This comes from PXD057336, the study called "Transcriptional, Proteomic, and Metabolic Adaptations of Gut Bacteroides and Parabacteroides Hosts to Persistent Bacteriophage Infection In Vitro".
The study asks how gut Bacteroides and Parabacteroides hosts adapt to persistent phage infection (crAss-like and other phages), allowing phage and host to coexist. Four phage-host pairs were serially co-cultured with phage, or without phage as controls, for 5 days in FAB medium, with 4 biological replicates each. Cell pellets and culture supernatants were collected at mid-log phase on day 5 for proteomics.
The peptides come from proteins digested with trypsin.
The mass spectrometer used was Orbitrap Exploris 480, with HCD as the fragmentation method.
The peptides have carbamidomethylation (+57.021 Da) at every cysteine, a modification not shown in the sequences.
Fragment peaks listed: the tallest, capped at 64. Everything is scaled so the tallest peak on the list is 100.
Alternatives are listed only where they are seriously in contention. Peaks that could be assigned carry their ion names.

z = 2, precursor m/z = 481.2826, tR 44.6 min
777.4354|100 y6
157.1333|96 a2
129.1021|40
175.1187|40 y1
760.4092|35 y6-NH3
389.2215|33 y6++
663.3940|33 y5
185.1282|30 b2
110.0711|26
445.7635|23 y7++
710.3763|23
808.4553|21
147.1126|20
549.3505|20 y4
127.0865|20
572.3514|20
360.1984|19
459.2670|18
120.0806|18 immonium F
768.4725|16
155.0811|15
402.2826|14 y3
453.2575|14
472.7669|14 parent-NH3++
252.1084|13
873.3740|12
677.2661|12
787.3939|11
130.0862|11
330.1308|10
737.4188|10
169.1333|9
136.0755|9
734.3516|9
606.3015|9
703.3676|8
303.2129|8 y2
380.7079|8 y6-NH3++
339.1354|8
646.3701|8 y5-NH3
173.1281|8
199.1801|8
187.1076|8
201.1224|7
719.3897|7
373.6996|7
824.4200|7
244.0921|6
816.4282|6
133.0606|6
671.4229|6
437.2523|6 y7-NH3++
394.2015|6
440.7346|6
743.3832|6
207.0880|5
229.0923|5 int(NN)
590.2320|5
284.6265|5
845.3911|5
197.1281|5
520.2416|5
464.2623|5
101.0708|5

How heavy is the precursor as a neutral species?
The m/z less the proton mass (1.00728), all multiplied by 2, is 960.551 Da.

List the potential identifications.
  ALNNFVKR (99%)

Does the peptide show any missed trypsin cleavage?
1 missed: after K7.

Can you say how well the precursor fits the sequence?
Calc. m/z 481.2825, error +0.2 ppm.

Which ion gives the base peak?
m/z 777.4354, ion y6, the last 6 residues (NNFVKR), charge 1+.

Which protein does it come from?
Chaperone protein HtpG (htpG, Q8A9B8, Bacteroides thetaiotaomicron), residues 669 to 676 (not unique: other genes encoding it, 10).